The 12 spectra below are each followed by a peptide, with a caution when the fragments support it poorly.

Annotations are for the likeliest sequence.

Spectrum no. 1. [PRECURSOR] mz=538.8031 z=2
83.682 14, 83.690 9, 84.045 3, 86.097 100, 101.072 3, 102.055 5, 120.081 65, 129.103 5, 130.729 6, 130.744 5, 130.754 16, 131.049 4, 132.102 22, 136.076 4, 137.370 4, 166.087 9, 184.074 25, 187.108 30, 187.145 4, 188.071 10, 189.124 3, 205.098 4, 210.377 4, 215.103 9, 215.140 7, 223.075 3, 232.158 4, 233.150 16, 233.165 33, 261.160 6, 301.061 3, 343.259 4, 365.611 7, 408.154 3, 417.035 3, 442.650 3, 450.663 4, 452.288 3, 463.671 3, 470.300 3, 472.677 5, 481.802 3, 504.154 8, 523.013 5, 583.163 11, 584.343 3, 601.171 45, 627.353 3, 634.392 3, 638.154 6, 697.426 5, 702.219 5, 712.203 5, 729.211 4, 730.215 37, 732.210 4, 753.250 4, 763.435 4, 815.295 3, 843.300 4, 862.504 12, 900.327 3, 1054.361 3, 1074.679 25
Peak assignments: y1 +F at 166.087, y5 at 634.392, y6 +E at 763.435, y7 +V at 862.504, b2 +DV at 215.103, y2-H2O at 261.160, a2 at 187.108, internal VEKL at 470.300, imm(E-H2O) at 84.045, imm(L/I) at 86.097, imm(E) at 102.055, imm(F) at 120.081
Sequence: DVVEKLNLF, 30%

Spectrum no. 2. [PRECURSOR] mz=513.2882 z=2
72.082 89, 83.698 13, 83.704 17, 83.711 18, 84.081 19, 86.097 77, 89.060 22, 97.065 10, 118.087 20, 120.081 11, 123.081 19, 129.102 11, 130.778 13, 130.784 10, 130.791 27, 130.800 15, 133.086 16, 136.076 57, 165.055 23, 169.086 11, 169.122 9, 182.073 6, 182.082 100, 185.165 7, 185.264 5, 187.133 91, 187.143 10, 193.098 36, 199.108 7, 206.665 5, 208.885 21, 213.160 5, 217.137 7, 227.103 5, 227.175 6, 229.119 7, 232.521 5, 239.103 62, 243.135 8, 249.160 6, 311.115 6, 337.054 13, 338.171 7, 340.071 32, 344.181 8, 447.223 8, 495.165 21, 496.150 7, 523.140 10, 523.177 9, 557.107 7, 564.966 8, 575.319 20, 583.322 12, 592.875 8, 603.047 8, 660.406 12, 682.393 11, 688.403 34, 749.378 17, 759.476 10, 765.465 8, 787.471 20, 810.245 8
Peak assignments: y1 +Y at 182.082, y2 +G at 239.103, y3 +V at 338.171, b5 at 575.319, b6 +I at 688.403, b7 +V at 787.471, a6 at 660.406, a7 at 759.476, internal LGFE at 447.223, imm(V) at 72.082, imm(K-NH3) at 84.081, imm(L/I) at 86.097, imm(F) at 120.081, imm(Y) at 136.076
Sequence: KLGFEIVGY, 80%

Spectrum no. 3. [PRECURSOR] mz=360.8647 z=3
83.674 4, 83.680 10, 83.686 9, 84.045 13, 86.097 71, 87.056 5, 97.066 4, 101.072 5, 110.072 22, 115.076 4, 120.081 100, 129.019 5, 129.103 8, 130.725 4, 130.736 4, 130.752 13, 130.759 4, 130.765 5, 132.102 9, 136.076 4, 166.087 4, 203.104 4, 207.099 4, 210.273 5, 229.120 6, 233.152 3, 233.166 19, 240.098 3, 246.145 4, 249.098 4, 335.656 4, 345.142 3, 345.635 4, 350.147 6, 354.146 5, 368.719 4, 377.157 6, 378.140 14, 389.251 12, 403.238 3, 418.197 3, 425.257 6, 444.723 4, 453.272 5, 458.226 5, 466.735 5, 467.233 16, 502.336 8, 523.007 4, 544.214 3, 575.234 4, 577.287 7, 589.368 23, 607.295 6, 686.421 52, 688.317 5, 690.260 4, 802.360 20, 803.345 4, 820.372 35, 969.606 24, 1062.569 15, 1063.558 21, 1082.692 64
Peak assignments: y1 +L at 132.102, y2 +T at 233.152, y3 +R at 389.251, y4 +I at 502.336, y5 +S at 589.368, y6 +P at 686.421, y7-H2O^2 at 403.238, b2-H2O at 240.098, b3-H2O at 377.157, b3-NH3 at 378.140, b8-NH3^2 at 466.735, a1 at 101.072, imm(E-H2O) at 84.045, imm(L/I) at 86.097, imm(H) at 110.072
Sequence: QEHPSIRTL, 99%
Molecular formula: C46H77N15O15
Stretches of unproven order: Q1-H3

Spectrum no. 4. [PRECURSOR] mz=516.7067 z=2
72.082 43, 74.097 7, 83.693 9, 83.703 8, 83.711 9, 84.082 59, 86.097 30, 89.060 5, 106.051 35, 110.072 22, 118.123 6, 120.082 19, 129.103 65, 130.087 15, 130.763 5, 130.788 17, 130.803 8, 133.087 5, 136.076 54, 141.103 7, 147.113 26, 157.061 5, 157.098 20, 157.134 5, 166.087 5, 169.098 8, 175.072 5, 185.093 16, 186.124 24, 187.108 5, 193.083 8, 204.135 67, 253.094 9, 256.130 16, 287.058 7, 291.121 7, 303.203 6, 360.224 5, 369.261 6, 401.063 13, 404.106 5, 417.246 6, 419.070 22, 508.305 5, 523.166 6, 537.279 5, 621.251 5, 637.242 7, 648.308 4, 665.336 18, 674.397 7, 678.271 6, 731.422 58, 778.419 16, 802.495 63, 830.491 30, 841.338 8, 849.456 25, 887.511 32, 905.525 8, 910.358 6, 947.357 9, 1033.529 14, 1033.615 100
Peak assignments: none
Sequence: no peptide assigned

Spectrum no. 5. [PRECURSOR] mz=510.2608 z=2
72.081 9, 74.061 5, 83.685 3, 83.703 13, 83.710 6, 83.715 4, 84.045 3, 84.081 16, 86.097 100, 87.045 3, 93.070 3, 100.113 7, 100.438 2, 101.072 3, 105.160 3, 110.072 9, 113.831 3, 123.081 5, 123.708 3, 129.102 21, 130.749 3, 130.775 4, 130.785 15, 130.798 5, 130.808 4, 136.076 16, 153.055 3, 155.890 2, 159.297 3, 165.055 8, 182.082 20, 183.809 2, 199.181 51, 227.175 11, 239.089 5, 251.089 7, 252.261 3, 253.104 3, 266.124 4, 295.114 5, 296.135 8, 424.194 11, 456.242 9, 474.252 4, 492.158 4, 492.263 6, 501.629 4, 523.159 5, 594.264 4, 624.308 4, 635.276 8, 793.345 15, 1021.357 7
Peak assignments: y1 +Y at 182.082, y5 at 635.276, y7 +TG at 793.345, b2 +IL at 227.175, a2 at 199.181, internal HQ at 266.124, internal TGH at 296.135, internal TGHQ at 424.194, imm(T) at 74.061, imm(Q-NH3) at 84.045, imm(L/I) at 86.097, imm(Q) at 101.072, imm(H) at 110.072, imm(Y) at 136.076
Sequence: ILTGHQSTY, 35%

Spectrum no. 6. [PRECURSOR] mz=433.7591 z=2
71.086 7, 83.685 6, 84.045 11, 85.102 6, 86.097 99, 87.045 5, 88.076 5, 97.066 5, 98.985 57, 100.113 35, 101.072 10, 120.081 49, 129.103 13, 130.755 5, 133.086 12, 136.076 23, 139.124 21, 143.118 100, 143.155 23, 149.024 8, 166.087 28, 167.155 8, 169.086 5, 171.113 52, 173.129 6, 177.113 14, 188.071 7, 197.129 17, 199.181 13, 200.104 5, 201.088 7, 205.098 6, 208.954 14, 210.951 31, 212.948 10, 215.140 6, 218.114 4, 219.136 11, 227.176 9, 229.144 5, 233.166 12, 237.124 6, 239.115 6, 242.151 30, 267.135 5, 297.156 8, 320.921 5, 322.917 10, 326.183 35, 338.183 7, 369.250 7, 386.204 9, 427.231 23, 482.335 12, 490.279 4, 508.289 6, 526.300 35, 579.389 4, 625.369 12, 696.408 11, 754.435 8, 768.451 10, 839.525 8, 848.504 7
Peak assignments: y3 +HGL at 326.183, y4 +T at 427.231, y5 +V at 526.300, y6 +V at 625.369, y7 +A at 696.408, b2 +GL at 171.113, b3 +A at 242.151, y5-H2O at 508.289, a2 at 143.118, internal VTH at 338.183, imm(L/I) at 86.097
Sequence: GLAVVTHGL, 95%
Molecular formula: C39H67N11O11
Stretches of unproven order: G1-L2, H7-L9

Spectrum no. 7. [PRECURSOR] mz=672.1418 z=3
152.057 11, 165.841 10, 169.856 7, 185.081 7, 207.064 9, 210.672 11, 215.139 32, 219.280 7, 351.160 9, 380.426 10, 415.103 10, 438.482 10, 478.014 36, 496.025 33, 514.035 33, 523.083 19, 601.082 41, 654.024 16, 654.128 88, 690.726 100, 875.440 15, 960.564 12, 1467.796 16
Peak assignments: none
Sequence: none found

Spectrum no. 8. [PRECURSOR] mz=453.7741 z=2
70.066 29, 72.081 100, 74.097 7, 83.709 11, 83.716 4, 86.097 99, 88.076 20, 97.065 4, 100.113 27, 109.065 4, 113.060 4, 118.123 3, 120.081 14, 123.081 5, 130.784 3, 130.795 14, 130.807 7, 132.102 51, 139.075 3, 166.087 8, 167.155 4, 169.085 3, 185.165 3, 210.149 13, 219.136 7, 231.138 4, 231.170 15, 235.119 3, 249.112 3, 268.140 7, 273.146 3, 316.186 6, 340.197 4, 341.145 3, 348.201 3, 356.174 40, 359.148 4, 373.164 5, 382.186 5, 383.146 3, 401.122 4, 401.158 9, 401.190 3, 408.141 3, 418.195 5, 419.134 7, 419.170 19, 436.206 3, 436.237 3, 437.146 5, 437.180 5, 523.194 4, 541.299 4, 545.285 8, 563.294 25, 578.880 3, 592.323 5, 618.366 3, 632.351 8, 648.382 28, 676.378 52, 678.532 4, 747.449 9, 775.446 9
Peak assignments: none
Sequence: unknown

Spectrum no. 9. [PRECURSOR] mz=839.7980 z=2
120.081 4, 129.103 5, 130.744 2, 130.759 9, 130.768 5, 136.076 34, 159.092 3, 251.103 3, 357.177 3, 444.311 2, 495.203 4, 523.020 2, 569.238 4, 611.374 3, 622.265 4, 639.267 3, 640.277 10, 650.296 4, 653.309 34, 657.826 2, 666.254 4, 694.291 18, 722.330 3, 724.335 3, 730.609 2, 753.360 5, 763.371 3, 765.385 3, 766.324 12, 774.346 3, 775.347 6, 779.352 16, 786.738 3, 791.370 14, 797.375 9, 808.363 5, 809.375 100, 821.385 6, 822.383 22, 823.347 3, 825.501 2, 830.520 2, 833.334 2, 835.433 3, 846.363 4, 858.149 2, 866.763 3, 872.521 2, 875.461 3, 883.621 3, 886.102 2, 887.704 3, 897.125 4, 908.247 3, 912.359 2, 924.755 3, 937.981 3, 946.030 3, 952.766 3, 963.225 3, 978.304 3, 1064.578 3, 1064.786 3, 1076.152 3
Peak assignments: none
Sequence: no reliable match

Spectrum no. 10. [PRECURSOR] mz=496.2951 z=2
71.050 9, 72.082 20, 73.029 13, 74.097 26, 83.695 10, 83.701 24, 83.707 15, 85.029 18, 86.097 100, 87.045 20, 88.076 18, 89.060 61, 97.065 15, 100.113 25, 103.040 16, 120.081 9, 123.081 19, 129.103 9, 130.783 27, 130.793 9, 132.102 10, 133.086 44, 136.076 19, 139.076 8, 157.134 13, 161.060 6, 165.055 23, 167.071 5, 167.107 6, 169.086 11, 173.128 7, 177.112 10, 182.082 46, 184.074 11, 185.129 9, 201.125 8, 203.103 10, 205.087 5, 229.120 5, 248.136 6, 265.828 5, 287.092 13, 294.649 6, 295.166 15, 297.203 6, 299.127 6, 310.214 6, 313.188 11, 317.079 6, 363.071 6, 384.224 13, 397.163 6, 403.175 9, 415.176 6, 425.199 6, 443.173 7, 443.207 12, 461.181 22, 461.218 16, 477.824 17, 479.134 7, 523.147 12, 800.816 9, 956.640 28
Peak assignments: y1 +Y at 182.082, y2 +L at 295.166, b2 +AI at 185.129, b3 +Q at 313.188, b4 +A at 384.224, a2 at 157.134, imm(V) at 72.082, imm(L/I) at 86.097, imm(Y) at 136.076
Sequence: AIQAVLTLY, 85%
Molecular formula: C47H78N10O13
Stretches of unproven order: A1-I2, V5-T7

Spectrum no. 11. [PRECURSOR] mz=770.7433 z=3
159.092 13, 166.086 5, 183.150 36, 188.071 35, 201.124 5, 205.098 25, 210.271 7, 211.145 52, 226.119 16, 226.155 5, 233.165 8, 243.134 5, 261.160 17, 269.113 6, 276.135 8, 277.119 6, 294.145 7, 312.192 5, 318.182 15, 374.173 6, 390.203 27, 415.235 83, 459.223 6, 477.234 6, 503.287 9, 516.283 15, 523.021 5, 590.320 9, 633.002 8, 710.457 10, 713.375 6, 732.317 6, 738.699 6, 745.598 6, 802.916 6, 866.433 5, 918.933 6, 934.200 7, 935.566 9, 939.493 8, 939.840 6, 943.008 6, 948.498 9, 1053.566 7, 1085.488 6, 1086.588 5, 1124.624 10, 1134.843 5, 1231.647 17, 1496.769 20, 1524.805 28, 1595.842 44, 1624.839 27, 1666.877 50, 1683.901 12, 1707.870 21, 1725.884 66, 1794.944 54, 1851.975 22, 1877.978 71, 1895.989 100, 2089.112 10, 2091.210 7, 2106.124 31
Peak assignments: y1 +W at 205.098, y2 +L at 318.182, y3 +P at 415.235, y4 +T at 516.283, b7 at 710.457, b9 +PQ at 935.566, b14 at 1524.805, b15 +A at 1595.842, b16 +A at 1666.877, b17 +Q at 1794.944, b18 +T at 1895.989, b18^2 at 948.498, b20 +PL at 2106.124, b20^2 at 1053.566, b18-H2O at 1877.978, b18-H2O^2 at 939.493, b20-NH3 at 2089.112, internal LP-CO at 183.150, internal LP at 211.145, internal PQ at 226.119, internal PK at 226.155, internal EF at 277.119, internal TPL at 312.192, internal PEF at 374.173, imm(W) at 159.092
Sequence: GLPKKSVPQPEFSEAAQTPLW, 90%
Molecular formula: C107H164N26O31
Stretches of unproven order: G1-V7, P8-Q9, P10-E14

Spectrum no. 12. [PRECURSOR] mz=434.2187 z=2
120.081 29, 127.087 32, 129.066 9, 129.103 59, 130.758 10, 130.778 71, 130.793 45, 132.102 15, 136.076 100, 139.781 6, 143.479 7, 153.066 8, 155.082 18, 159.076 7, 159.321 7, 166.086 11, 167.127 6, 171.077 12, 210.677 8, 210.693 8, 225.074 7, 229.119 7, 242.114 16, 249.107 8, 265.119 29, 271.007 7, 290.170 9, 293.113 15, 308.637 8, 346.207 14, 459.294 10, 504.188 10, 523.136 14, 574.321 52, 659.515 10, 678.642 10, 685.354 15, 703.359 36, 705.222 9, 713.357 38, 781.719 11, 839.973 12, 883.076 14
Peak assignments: y1 +L at 132.102, y3 +SA at 290.170, y7 at 713.357, b2 +GP at 155.082, b3 +S at 242.114, a2 at 127.087
Sequence: GPSQAHSAL, 40%

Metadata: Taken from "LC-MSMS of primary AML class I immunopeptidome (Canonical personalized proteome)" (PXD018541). The sample was obtained from Homo sapiens. Protease digestion: not performed. Mass spectrometer: Q Exactive HF.